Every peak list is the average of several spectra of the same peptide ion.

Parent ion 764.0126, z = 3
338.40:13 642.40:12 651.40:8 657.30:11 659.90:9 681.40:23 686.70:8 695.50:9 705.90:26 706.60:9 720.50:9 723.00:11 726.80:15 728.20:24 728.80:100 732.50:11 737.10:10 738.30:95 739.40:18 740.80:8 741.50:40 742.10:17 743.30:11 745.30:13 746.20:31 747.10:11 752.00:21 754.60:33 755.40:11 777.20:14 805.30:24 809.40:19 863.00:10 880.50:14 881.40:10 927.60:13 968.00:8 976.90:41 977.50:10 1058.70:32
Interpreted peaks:
* 338.40 = b5++ or y2
* 657.30 = b5-H2O
* 681.40 = y5
* 705.90 = b11++
* 728.80 = y13++
* 732.50 = b12-H2O++
* 738.30 = y6
* 739.40 = y6 13C
* 741.50 = b12++
* 777.20 = b13++
* 805.30 = b14++
* 809.40 = y7
* 863.00 = b15++
* 880.50 = y8
* 881.40 = y8 13C
* 927.60 = b16++
* 968.00 = b17-H2O++
* 976.90 = b17++
* 1058.70 = b18++
Sequences that fit:
1) YHYPNC[Carbamidomethyl]DLYLAAAGDEVYR (prob. 99%)
Modified residues: carbamidomethylation on C6
Elemental formula: C103H144N26O32S
Bonds covered: 9 of 18

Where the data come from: The analysed material came from Schizosaccharomyces pombe. Fragmentation was done with CID. Expect fragment mass errors of up to 0.5 m/z.